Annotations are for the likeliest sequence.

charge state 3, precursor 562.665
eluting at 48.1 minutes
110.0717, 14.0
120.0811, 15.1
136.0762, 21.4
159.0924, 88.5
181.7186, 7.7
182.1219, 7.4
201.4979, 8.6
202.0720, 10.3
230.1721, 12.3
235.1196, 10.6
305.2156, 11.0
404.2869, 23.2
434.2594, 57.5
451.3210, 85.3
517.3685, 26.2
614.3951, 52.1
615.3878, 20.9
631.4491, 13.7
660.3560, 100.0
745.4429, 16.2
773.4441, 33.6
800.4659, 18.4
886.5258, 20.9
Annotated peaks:
* 660.3560 = b3
* 159.0924 = imm(W)
* 451.3210 = y1
* 434.2594 = b1
* 773.4441 = b4
* 136.0762 = imm(Y)
* 886.5258 = b5
* 800.4659 = y3
* 745.4429 = a4
* 305.2156 = intact tag
Possible peptides:
#1 [+304.2071]-EPEILWYK[+304.2071], 99%
Formula: C69[13C]14H126N12[15N]4O20; Monoisotopic mass: 1684.9685 Da; From protein: Interleukin-1 receptor accessory protein-like 1 (Il1rapl1, P59823); Precursor neutral mass: 1684.973 Da

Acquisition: Origin (species): Mus musculus. Recorded for this sample: material: medial prefrontal cortex. Peptides were produced with trypsin as the protease. MS instrument: Orbitrap Fusion Lumos.